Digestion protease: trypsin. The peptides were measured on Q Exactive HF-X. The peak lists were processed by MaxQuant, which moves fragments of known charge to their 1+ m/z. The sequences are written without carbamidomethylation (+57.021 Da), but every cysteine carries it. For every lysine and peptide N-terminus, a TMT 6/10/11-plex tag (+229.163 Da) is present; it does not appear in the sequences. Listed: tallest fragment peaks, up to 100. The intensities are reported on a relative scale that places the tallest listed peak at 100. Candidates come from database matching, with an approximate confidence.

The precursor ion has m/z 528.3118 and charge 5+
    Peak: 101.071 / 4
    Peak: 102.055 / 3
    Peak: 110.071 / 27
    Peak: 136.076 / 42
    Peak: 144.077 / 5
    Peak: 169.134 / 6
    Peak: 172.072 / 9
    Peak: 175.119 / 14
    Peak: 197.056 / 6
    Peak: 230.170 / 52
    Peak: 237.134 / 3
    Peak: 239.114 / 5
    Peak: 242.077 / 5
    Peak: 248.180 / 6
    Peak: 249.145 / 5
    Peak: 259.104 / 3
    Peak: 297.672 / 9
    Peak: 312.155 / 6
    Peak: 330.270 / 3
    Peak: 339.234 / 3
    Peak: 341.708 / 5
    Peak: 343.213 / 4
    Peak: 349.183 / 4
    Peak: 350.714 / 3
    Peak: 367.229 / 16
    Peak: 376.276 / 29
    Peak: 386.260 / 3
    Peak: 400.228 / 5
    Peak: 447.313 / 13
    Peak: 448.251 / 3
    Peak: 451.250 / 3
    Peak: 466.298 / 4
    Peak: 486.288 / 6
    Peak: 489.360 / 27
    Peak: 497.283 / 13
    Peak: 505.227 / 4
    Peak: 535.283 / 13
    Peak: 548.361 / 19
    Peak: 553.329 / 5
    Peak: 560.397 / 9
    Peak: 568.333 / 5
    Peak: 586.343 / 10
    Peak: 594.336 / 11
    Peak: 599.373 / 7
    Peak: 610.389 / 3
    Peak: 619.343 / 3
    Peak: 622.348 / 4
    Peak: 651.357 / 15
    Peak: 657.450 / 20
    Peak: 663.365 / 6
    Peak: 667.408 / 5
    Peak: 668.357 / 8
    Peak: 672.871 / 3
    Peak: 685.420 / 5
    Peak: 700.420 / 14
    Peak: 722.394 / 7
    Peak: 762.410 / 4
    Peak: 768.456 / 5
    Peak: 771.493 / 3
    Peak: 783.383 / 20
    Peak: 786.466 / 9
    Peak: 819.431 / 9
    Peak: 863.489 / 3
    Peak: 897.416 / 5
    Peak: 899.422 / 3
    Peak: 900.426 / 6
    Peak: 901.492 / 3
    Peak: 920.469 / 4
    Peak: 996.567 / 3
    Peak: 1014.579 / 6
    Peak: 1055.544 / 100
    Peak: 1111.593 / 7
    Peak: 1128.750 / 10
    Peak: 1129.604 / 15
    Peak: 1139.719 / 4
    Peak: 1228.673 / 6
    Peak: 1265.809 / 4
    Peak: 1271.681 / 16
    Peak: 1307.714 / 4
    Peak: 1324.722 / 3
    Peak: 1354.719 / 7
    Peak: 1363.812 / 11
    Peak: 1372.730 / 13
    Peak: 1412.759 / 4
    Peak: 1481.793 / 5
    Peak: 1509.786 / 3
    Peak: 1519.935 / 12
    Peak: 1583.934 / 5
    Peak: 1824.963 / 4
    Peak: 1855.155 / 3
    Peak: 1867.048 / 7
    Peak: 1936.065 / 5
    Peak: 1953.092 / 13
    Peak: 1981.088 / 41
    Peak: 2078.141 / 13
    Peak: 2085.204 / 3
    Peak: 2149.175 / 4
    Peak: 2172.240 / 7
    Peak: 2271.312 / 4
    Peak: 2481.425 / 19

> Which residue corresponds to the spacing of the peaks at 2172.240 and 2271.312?
The residue matching the gap of 99.072 is valine (V), residue mass 99.068.

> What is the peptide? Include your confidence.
{"HVSDDMKTHKNPALK": 0.99}

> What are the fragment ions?
110.071: Imm-H | 230.170: whole tag | 339.234: a1 | 367.229: b1 | 376.276: y1 | 466.298: b2 | 489.360: y2 | 553.329: b3 | 560.397: y3 | 657.450: y4 | 668.357: b4 | 771.493: y5 | 783.383: b5 | 1128.750: y6 | 1265.809: y7 | 1271.681: b7 | 1354.719: b8-H2O | 1372.730: b8 | 1481.793: a9 | 1509.786: b9 | 1855.155: y10 | 1867.048: b10 | 1953.092: a11 | 1981.088: b11 | 2078.141: b12 | 2085.204: y12 | 2149.175: b13 | 2172.240: y13 | 2271.312: y14

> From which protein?
Adenylyl cyclase-associated protein 1 (CAP1, Q01518), residues 273 to 287.

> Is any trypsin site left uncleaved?
2 in total, after K7 and K10.

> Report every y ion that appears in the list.
y1, y2, y3, y4, y5, y6, y7, y10, y12, y13 and y14.

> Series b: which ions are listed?
b1, b2, b3, b4, b5, b7, b8, b9, b10, b11, b12 and b13.